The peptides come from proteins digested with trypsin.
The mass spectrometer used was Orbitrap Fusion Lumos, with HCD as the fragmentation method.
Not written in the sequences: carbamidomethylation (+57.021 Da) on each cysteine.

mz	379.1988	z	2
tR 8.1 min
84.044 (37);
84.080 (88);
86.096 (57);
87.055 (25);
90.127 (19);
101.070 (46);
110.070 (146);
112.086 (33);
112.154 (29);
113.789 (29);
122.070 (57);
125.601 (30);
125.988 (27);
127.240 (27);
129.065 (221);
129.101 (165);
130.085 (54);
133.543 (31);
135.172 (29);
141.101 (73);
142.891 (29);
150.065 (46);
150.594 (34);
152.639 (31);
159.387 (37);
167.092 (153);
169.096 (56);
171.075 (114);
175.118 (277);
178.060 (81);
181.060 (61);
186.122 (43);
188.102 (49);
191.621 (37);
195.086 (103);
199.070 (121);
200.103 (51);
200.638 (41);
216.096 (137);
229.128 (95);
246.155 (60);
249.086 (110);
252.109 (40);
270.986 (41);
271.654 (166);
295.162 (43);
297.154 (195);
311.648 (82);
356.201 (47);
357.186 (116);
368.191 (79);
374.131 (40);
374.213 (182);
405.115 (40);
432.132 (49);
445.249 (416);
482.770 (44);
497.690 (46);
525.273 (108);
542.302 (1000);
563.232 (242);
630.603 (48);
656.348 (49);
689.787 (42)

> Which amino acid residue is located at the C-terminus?
Arginine, written R.

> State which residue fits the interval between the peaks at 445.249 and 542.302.
The match is proline (P): gap 97.053, residue mass 97.053.

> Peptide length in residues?
7 amino acid residues.

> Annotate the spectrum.
84.04 is imm(Q-NH3) | 87.06 is imm(N) | 101.07 is imm(Q) | 112.09 is imm(R-NH3) | 141.10 is internal PA-CO | 169.10 is internal PA | 175.12 is y1 | 188.10 is a2 | 199.07 is b2-NH3 | 200.10 is internal AQ | 216.10 is b2 | 229.13 is y2-NH3 | 246.16 is y2 | 271.65 is y5 2+ | 297.15 is internal PAQ | 356.20 is y3-H2O | 357.19 is y3-NH3 | 368.19 is internal PAQA | 374.21 is y3 | 445.25 is y4 | 525.27 is y5-NH3 | 542.30 is y5 | 656.35 is y6

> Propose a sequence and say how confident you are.
#1 TNPAQAR (0.99)

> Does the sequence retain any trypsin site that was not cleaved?
Missed cleavages: none.

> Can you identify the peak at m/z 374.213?
Peak at m/z 374.213, assigned y3: the last 3 residues (QAR), charge 1+.

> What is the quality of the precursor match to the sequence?
Expected m/z 379.2012; deviation -6.3 ppm.